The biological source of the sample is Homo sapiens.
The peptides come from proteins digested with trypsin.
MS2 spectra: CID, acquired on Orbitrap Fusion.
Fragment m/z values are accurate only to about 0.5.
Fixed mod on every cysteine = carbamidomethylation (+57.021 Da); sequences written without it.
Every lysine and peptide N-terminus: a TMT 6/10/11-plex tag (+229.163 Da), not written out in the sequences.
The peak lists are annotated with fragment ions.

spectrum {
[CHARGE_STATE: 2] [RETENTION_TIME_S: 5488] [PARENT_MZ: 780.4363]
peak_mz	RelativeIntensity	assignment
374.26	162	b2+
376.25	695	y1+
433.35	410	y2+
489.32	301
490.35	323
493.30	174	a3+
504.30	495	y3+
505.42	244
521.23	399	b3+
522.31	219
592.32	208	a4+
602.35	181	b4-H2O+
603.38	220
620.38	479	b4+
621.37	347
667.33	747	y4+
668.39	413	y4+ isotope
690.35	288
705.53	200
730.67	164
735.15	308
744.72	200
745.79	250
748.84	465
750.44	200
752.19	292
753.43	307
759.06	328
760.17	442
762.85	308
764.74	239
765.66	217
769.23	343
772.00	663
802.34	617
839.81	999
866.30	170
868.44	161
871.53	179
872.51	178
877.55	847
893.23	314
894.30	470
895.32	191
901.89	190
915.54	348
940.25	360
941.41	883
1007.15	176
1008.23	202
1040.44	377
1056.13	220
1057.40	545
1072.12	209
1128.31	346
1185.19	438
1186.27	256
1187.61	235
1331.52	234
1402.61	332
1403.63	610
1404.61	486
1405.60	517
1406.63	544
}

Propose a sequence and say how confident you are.
GSFVCIYAGK
Est. probability: 0.99
Runners-up: none close

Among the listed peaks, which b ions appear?
b2, b3 and b4.

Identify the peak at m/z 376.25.
Assignment for m/z 376.25: y1+, i.e. the last residue (K), charge 1+.

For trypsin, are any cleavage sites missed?
No missed sites.